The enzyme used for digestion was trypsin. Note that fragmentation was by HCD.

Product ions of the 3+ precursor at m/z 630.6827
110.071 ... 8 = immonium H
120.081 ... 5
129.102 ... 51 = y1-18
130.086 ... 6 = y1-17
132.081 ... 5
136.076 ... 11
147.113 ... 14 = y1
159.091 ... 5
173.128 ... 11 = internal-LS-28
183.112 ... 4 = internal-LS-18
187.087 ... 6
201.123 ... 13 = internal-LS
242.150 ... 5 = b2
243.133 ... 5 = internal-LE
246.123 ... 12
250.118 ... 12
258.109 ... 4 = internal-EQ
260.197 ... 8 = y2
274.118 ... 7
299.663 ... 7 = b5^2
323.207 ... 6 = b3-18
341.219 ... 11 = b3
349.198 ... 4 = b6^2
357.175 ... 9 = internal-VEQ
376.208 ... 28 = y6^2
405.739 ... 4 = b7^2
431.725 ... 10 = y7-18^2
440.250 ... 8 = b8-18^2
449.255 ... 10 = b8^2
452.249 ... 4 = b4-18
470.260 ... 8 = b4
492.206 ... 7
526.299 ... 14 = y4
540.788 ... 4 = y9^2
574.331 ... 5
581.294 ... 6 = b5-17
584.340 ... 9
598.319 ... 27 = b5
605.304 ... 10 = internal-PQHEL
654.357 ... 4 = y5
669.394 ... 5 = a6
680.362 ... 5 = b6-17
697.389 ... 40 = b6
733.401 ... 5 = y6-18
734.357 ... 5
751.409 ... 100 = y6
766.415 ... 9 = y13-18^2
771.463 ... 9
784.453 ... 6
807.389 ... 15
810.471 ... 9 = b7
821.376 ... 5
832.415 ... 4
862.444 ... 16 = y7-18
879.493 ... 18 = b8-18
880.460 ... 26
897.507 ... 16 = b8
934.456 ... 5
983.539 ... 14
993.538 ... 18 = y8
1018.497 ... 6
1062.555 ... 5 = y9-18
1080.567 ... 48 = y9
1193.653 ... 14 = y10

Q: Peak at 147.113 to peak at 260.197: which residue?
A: The spacing comes out at 113.084. That corresponds to leucine or isoleucine (L/I), residue mass 113.084.

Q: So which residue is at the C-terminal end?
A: Lysine, written K.

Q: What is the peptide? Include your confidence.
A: [+42.0106]-AKVEQVLSLEPQHELK (prob. 99%)